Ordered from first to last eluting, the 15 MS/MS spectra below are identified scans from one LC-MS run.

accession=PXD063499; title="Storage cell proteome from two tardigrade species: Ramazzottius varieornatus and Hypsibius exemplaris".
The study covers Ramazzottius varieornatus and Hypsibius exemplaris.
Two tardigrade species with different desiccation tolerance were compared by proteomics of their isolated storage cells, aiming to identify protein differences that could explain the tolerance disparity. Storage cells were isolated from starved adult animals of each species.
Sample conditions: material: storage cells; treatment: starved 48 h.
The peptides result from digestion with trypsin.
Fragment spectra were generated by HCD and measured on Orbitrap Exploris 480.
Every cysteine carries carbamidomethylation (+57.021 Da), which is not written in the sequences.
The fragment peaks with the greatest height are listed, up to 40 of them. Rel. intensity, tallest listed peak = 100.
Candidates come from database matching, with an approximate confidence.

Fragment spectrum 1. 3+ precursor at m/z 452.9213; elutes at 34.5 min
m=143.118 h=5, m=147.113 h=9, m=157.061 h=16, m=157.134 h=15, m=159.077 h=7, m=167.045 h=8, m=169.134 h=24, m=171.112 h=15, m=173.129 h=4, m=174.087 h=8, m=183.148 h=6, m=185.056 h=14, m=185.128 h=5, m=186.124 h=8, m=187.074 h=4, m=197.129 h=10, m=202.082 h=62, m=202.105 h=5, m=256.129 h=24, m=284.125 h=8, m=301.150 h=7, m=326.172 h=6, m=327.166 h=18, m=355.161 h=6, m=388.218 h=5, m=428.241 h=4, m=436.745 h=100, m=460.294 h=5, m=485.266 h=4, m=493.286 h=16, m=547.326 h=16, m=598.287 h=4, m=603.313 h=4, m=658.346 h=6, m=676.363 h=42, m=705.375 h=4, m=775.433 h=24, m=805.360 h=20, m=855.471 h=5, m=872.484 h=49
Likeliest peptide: SNVALPVESANKK (prob. 99%)
Backbone bonds with an ion: 9 of 12; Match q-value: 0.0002; Residues whose order the peaks leave open: S1-N2, A10-K12
Peak identities:
int VA-CO: 143.118
y1: 147.113
int AL-CO: 157.134
int SA: 159.077
int PV-CO: 169.134
int VA: 171.112
a2: 174.087
b2-NH3: 185.056
int AL: 185.128
int PV: 197.129
b2: 202.082
b3-NH3: 284.125
b3: 301.150
int PVE: 326.172
b4-NH3: 355.161
y7++: 388.218
y8++: 436.745
y4: 460.294
b5: 485.266
y9++: 493.286
y5: 547.326
int PVESAN: 598.287
y6-H2O: 658.346
y6: 676.363
y7: 775.433
y8: 872.484

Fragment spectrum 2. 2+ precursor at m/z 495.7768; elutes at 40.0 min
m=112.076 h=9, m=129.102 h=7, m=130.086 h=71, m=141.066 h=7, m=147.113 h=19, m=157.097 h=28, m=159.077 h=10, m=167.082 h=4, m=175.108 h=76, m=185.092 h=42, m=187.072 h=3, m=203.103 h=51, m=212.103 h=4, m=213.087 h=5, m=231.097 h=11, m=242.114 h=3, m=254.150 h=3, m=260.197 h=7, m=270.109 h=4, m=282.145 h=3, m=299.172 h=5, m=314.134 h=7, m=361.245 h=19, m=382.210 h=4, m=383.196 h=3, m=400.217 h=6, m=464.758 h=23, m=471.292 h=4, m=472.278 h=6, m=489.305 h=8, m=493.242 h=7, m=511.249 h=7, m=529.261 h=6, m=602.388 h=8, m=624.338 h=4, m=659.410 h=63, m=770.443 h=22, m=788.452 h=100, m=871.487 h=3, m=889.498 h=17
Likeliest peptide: TTEGLQTLK (prob. 99%)
Backbone bonds with an ion: 8 of 8; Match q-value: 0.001; Residues whose order the peaks leave open: none
Peak identities:
y1-H2O: 129.102
y1-NH3: 130.086
y1: 147.113
int EG-CO: 159.077
a2: 175.108
b2-H2O: 185.092
int EG: 187.072
b2: 203.103
int TE-H2O: 213.087
int TE: 231.097
y2: 260.197
int GLQ: 299.172
b3-H2O: 314.134
y3: 361.245
int GLQT: 400.217
y4-H2O: 471.292
y4-NH3: 472.278
y4: 489.305
y5: 602.388
y6: 659.410
y7-H2O: 770.443
y7: 788.452
y8-H2O: 871.487
y8: 889.498

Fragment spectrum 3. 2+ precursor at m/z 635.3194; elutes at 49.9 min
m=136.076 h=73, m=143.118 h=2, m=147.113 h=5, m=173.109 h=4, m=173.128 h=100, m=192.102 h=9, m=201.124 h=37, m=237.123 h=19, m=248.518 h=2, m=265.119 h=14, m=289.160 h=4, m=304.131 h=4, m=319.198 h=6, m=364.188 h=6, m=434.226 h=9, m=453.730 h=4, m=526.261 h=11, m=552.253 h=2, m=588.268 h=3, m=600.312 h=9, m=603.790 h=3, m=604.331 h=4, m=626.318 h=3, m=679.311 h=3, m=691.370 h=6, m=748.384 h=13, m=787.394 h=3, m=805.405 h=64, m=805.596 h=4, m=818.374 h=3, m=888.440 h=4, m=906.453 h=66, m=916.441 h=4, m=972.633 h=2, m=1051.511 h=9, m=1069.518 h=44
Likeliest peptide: SIYTGGSGLDTAK (prob. 99%)
Backbone bonds with an ion: 8 of 12; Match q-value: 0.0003; Residues whose order the peaks leave open: S1-I2, G6-S7, G8-L9, T11-A12
Peak identities:
immonium Y: 136.076
y1: 147.113
a2: 173.128
b2: 201.124
int YT-CO: 237.123
int YT: 265.119
y3: 319.198
b3: 364.188
y4: 434.226
y10++: 453.730
y11-H2O++: 526.261
y6: 604.331
p-H2O++: 626.318
y8: 748.384
y9-H2O: 787.394
y9: 805.405
y10-H2O: 888.440
y10: 906.453
y11-H2O: 1051.511
y11: 1069.518

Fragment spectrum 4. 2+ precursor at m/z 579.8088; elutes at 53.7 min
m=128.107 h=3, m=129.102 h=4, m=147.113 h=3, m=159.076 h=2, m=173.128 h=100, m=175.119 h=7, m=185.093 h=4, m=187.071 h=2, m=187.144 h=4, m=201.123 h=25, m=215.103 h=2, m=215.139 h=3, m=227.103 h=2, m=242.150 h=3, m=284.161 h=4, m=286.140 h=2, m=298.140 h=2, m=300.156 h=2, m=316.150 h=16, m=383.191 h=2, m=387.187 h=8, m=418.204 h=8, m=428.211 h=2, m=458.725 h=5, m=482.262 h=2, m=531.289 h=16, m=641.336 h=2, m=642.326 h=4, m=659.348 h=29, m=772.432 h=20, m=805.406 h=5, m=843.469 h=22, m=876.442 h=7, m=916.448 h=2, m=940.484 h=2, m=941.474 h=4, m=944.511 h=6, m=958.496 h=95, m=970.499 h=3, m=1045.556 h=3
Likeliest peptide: TVDALQINER (prob. 99%)
Backbone bonds with an ion: 7 of 9; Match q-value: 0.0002; Residues whose order the peaks leave open: T1-V2, N8-E9
Peak identities:
int DA-CO: 159.076
a2: 173.128
y1: 175.119
int DA: 187.071
b2: 201.123
int VD: 215.103
int LQ: 242.150
int VDA: 286.140
b3-H2O: 298.140
int DAL: 300.156
b3: 316.150
b4: 387.187
y3: 418.204
int DALQ: 428.211
b5-H2O: 482.262
y4: 531.289
y5-H2O: 641.336
y5-NH3: 642.326
y5: 659.348
y6: 772.432
y7: 843.469
y8-H2O: 940.484
y8-NH3: 941.474
y8: 958.496

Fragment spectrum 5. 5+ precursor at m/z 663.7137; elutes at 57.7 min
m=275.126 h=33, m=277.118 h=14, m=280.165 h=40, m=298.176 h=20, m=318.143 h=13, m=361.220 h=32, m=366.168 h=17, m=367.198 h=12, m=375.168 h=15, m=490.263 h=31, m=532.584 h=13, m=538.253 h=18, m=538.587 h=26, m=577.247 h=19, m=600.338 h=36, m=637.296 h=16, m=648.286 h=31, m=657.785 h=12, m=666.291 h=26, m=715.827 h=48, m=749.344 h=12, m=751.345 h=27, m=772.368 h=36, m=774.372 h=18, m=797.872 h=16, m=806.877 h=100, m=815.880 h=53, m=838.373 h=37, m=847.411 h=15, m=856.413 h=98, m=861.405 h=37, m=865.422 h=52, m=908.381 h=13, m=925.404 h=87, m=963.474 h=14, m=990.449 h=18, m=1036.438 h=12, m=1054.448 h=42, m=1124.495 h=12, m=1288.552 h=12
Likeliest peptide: HHTSGGATQSETHVISVPVTSFESSNM(ox)ESVR (prob. 99%)
Backbone bonds with an ion: 18 of 30; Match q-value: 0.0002; Residues whose order the peaks leave open: T3-G6, Q9-H13, P18-V19, S21-F22, S29-R31
Peak identities:
b2: 275.126
int FE: 277.118
int PVT-H2O: 280.165
int PVT: 298.176
y3: 361.220
b8-H2O++: 366.168
b8++: 375.168
y4: 490.263
b6: 577.247
y5: 637.296
b7: 648.286
b13-NH3++: 657.785
b13++: 666.291
b14++: 715.827
b8: 749.344
y6: 751.345
b15++: 772.368
y7-CH4SO: 774.372
b16-H2O++: 806.877
b16++: 815.880
y7: 838.373
b17-H2O++: 856.413
y8-CH4SO: 861.405
b17++: 865.422
y8-NH3: 908.381
y8: 925.404
b19++: 963.474
y9-CH4SO: 990.449
y9-H2O: 1036.438
y9: 1054.448
y11: 1288.552

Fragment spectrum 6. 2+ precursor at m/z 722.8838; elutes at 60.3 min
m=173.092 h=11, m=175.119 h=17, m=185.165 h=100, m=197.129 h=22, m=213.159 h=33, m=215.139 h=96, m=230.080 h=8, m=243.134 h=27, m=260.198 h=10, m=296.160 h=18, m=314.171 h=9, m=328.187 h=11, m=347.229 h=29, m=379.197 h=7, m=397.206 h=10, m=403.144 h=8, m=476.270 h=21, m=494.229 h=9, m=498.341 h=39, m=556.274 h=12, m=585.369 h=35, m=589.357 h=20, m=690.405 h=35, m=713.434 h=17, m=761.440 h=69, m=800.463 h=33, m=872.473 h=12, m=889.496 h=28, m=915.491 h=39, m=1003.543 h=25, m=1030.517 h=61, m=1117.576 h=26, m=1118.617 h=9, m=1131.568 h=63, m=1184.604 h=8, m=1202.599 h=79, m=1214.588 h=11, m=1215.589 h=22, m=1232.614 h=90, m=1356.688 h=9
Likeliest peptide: VLDNNQATLESIK (prob. 99%)
Backbone bonds with an ion: 10 of 12; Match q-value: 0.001; Residues whose order the peaks leave open: V1-L2, I12-K13
Peak identities:
int AT: 173.092
a2: 185.165
int TL-H2O: 197.129
b2: 213.159
int TL: 215.139
int DN: 230.080
y2: 260.198
b3: 328.187
y3: 347.229
y4: 476.270
b5: 556.274
y5: 589.357
y6: 690.405
y7: 761.440
y8-NH3: 872.473
y8: 889.496
y9: 1003.543
y10: 1117.576
y11-H2O: 1214.588
y11-NH3: 1215.589
y11: 1232.614
Probable co-eluting peptide: EIATDDSQSPLIR/2 at m/z 722.87, with y1 175.119, b2 243.134, b3 314.171, y4 498.341, y5 585.369, y6 713.434, y7 800.463, y8 915.491, y9 1030.517, y10 1131.568, y11 1202.599

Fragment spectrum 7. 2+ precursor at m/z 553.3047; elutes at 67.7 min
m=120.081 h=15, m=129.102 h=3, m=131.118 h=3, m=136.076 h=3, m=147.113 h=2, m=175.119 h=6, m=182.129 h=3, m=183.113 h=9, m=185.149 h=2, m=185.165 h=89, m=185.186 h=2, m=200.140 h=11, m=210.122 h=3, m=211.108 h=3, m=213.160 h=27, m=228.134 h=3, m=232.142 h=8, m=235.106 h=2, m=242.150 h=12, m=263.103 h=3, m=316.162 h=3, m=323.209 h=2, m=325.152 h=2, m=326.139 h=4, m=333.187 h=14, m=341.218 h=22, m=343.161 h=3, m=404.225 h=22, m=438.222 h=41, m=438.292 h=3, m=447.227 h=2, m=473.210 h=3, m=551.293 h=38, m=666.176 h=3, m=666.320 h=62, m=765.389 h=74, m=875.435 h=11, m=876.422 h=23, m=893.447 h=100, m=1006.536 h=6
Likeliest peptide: VIQVDFATGR (prob. 99%)
Backbone bonds with an ion: 9 of 9; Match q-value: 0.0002; Residues whose order the peaks leave open: none
Peak identities:
immonium F: 120.081
y1: 175.119
a2: 185.165
int QV-CO: 200.140
b2: 213.160
int QV: 228.134
y2: 232.142
int DF-CO: 235.106
int IQ: 242.150
int DF: 263.103
y3-NH3: 316.162
b3-H2O: 323.209
y6-NH3++: 325.152
y3: 333.187
b3: 341.218
int QVD: 343.161
y4: 404.225
y8-H2O++: 438.222
y8++: 447.227
y5: 551.293
y6: 666.320
y7: 765.389
y8-H2O: 875.435
y8-NH3: 876.422
y8: 893.447
y9: 1006.536

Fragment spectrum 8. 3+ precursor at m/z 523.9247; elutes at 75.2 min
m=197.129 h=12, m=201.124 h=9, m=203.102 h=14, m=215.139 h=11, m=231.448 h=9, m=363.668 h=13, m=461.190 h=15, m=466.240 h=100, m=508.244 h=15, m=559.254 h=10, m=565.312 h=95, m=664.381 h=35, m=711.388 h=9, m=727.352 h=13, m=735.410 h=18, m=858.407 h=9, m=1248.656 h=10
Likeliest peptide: TTEEITCAVVGAYR (prob. 90%)
Backbone bonds with an ion: 6 of 13; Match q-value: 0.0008; Residues whose order the peaks leave open: I5-C7, G11-R14
Peak identities:
int IT-H2O: 197.129
b2: 203.102
int IT: 215.139
b4: 461.190
y4: 466.240
y5: 565.312
y6: 664.381
y7: 735.410

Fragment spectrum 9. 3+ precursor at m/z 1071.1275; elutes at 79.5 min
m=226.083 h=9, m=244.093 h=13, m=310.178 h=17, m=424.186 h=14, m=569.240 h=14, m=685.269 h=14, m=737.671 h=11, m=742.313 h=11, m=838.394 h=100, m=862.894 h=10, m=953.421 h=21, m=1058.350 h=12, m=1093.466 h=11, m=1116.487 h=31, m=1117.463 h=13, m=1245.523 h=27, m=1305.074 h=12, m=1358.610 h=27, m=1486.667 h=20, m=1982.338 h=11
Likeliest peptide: ENPTYYSM(ox)GDHTEAIQIEYDPSQTDYK (prob. 90%)
Backbone bonds with an ion: 8 of 26; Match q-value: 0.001; Residues whose order the peaks leave open: E1-N2, P3-I15, P21-D25, Y26-K27
Peak identities:
b2-H2O: 226.083
b2: 244.093
y2: 310.178
b4-H2O: 424.186
y7: 838.394
y8: 953.421
y9: 1116.487
y10: 1245.523
y11: 1358.610
y12: 1486.667

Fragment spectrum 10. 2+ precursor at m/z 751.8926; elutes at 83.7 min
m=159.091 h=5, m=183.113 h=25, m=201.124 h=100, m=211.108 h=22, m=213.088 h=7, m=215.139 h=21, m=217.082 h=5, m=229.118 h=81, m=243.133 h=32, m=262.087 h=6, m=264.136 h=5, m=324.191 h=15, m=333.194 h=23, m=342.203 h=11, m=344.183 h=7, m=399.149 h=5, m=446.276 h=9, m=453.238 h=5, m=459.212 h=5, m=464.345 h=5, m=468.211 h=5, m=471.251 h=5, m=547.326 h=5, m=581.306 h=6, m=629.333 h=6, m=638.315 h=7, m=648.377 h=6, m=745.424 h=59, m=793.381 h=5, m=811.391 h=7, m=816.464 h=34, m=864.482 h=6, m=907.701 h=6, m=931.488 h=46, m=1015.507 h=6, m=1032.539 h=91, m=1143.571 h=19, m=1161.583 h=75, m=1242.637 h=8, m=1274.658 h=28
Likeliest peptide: EVIETDAPTTLWK (prob. 99%)
Backbone bonds with an ion: 10 of 12; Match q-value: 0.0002; Residues whose order the peaks leave open: E1-V2, W12-K13
Peak identities:
immonium W: 159.091
a2: 201.124
b2-H2O: 211.108
int TL: 215.139
int TD: 217.082
b2: 229.118
int IE: 243.133
b3-H2O: 324.191
y2: 333.194
b3: 342.203
int IET: 344.183
y3: 446.276
b4-H2O: 453.238
int IETD: 459.212
b4: 471.251
y4: 547.326
y5: 648.377
y6: 745.424
y7: 816.464
y8: 931.488
y9-NH3: 1015.507
y9: 1032.539
y10-H2O: 1143.571
y10: 1161.583
y11: 1274.658

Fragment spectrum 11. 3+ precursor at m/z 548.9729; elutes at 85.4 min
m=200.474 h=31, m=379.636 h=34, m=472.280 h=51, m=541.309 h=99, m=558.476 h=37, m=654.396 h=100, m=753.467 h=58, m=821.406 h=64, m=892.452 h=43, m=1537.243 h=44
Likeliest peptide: GVRLDLVASDFPVEK (prob. 90%)
Backbone bonds with an ion: 5 of 14; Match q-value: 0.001; Residues whose order the peaks leave open: G1-D5, S9-F11, P12-K15
Peak identities:
y4: 472.280
b5: 541.309
b6: 654.396
b7: 753.467
y7: 821.406
y8: 892.452

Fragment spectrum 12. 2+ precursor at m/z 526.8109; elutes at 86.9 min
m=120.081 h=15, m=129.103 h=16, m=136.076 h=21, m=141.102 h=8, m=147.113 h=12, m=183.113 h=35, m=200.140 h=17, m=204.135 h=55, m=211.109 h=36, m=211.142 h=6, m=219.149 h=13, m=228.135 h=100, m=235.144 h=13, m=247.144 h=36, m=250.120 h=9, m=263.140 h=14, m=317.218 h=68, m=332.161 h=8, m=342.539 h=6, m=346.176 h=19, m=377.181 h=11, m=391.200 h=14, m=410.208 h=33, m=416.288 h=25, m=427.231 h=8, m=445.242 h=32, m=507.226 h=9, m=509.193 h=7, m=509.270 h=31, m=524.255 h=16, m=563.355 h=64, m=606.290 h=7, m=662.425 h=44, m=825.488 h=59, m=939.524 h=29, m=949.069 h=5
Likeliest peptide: LNYVFVIGK (prob. 99%)
Backbone bonds with an ion: 8 of 8; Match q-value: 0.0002; Residues whose order the peaks leave open: none
Peak identities:
immonium F: 120.081
y1-H2O: 129.103
immonium Y: 136.076
y1: 147.113
a2: 200.140
y2: 204.135
b2-NH3: 211.109
int VF-CO: 219.149
b2: 228.135
int YV-CO: 235.144
int VF: 247.144
int YV: 263.140
y3: 317.218
int NYV: 377.181
b3: 391.200
int YVF: 410.208
y4: 416.288
int NYVF: 524.255
y5: 563.355
y6: 662.425
y7: 825.488
y8: 939.524

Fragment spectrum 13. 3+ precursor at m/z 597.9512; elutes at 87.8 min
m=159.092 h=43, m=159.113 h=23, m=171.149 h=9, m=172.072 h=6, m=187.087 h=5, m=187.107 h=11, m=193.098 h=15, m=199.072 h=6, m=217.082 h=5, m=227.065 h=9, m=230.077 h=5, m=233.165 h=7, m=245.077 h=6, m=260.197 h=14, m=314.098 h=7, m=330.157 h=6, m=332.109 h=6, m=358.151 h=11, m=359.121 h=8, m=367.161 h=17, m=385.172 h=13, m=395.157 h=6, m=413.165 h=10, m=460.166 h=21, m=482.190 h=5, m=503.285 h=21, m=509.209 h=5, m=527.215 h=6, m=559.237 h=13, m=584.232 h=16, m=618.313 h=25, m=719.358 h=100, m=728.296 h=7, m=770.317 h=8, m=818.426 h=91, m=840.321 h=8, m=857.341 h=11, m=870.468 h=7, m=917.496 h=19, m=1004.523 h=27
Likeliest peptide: EDSVNGWSVVTDNEIK (prob. 99%)
Backbone bonds with an ion: 9 of 15; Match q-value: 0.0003; Residues whose order the peaks leave open: E1-D2, V4-W7, N13-E14, I15-K16
Peak identities:
immonium W: 159.092
int SV-CO: 159.113
int NG: 172.072
int SV: 187.107
a2: 217.082
b2-H2O: 227.065
int DN: 230.077
b2: 245.077
y2: 260.197
b3-H2O: 314.098
b3: 332.109
int NGW: 358.151
int DNE: 359.121
b4-H2O: 413.165
int TDNE: 460.166
y4: 503.285
b5-H2O: 527.215
b6-H2O: 584.232
y5: 618.313
y6: 719.358
b7-H2O: 770.317
y7: 818.426
b8-H2O: 857.341
y8: 917.496
y9: 1004.523

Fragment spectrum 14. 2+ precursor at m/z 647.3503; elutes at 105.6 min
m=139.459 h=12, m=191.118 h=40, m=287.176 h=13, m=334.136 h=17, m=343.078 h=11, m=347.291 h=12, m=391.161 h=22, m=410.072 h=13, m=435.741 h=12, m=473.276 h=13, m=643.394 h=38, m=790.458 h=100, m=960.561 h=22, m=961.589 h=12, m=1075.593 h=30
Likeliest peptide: AFDGIFAVANIR (prob. 99%)
Backbone bonds with an ion: 6 of 11; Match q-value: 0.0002; Residues whose order the peaks leave open: A1-F2, A7-V8, A9-R12
Peak identities:
a2: 191.118
b3: 334.136
b4: 391.161
y4: 473.276
y6: 643.394
y7: 790.458
y9: 960.561
y10: 1075.593

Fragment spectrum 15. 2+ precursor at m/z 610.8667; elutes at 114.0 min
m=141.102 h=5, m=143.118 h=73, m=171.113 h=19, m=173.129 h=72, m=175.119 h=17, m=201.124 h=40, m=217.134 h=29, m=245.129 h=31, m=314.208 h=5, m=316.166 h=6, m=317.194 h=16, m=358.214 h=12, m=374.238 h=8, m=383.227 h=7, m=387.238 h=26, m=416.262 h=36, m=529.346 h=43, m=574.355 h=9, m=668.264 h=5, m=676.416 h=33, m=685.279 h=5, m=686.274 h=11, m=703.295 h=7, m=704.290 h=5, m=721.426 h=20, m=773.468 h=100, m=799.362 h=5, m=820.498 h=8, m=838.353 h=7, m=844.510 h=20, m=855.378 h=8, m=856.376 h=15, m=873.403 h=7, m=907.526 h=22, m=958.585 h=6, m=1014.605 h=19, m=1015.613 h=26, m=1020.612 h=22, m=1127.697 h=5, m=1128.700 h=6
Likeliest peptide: SILSVFSINLK (prob. 99%)
Backbone bonds with an ion: 6 of 10; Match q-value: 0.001; Residues whose order the peaks leave open: S1-I2, S7-I8, N9-K11
Peak identities:
a2: 173.129
b2: 201.124
b3: 314.208
y3: 374.238
b4-H2O: 383.227
y5: 574.355
y6: 721.426
y7: 820.498
y8: 907.526
y9: 1020.612
Probable co-eluting peptide: GLSDDNTLGIAPFIVAAR/3 at m/z 610.66, with b2 171.113, y1 175.119, y3 317.194, y4 416.262, y5 529.346, y6 676.416, b7 703.295, y7 773.468, y8 844.510, y10 1014.605, y11 1127.697